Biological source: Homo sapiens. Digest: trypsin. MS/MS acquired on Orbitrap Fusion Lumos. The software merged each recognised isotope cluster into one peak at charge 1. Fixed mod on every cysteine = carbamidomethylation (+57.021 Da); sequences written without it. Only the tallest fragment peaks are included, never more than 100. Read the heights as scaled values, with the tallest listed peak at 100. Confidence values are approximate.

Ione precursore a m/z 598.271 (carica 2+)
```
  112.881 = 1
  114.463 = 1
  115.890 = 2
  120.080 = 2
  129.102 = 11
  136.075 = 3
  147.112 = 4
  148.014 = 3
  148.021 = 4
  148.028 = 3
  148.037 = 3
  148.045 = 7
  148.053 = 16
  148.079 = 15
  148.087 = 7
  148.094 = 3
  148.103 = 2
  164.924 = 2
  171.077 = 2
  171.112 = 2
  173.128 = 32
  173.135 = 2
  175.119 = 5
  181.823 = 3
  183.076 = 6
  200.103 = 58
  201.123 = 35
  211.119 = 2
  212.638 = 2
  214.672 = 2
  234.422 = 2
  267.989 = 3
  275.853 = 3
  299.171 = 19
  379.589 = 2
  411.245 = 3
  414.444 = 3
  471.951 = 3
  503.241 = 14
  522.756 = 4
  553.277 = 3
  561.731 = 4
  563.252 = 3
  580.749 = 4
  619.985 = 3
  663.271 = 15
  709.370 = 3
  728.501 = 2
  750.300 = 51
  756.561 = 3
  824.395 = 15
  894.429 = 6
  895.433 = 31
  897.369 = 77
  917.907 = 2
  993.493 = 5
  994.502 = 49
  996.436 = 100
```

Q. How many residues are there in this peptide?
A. The peptide is 10 residues long.

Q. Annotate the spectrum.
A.
immonium F	120.08
y1	175.12
b2-NH3	183.08
b2	200.10
b3	299.17
y4	503.24
y5	663.27
y6	750.30
y7	897.37
y8	996.44

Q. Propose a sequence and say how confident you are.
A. AQVFSCPACR [very strong, 99%]

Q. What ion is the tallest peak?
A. m/z 996.436: y8, the last 8 residues (VFSCPACR), charge 1+.

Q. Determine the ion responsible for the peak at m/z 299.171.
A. Ion b3 is the peak at m/z 299.171: the first 3 residues (AQV), charge 1+.

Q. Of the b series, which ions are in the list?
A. b2 and b3.